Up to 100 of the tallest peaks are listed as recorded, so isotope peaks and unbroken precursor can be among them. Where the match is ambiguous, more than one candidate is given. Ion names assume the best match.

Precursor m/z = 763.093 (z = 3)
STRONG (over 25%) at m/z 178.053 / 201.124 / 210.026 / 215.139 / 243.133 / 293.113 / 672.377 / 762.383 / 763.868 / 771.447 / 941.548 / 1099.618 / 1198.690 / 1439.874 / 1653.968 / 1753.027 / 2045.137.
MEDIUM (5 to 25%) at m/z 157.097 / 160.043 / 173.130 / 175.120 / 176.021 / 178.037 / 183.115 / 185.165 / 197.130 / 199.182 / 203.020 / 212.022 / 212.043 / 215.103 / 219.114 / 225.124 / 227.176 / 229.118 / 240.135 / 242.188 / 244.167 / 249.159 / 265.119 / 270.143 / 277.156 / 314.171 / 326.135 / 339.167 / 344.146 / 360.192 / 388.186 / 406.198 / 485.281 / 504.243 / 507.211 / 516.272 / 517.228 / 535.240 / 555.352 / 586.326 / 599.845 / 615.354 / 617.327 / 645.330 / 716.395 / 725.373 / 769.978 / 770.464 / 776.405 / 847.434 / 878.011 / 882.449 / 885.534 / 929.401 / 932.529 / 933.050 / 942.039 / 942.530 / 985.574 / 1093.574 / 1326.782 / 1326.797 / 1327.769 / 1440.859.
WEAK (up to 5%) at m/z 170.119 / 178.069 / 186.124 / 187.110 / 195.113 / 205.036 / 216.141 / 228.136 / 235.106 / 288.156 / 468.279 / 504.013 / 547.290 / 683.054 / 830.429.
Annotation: 187.11 -> int. VD-CO, 201.12 -> int. EV-CO, 215.10 -> int. VD, 215.14 -> a2, 216.14 -> a2 iso1, 225.12 -> b2-H2O, 229.12 -> int. EV, 242.19 -> int. LK, 243.13 -> b2, 249.16 -> int. LY-CO, 265.12 -> int. YE-CO, 277.16 -> int. LY, 288.16 -> y3-NH3, 293.11 -> int. YE, 314.17 -> int. VDV, 326.14 -> int. EVD-H2O, 344.15 -> int. EVD, 388.19 -> b3-H2O, 406.20 -> b3, 507.21 -> int. YEVD, 516.27 -> y5, 517.23 -> b4-H2O, 535.24 -> b4, 599.85 -> y11++, 672.38 -> y6, 769.98 -> y14++, 771.45 -> y7, 932.53 -> y17-H2O++, 941.55 -> y17++, 985.57 -> y9, 1099.62 -> y10, 1198.69 -> y11, 1326.78 -> y12, 1439.87 -> y13, 1653.97 -> y15, 1753.03 -> y16, 2045.14 -> y18
Peptide: ELYEVDVLKVNTLVRPNGTK
Probability: 99%
Theoretical neutral mass: 2286.2583 Da; Intensity explained: 59%; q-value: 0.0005; Protein: Large ribosomal subunit protein uL23 (RPL25, P04456); Organism: Saccharomyces cerevisiae; Order taken from the database: E1-L2, T12-L13, P16-K20

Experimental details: The study covers Chlamydomonas reinhardtii and Saccharomyces cerevisiae. Sample conditions: material: cell lysate; medium: full medium with 2% glucose; extract: GFP-Trap co-immunoprecipitation, on-bead tryptic digest. The peptides come from proteins digested with trypsin. Instrument for these spectra: Q Exactive HF. Note that fragments of known charge are reported as if singly charged.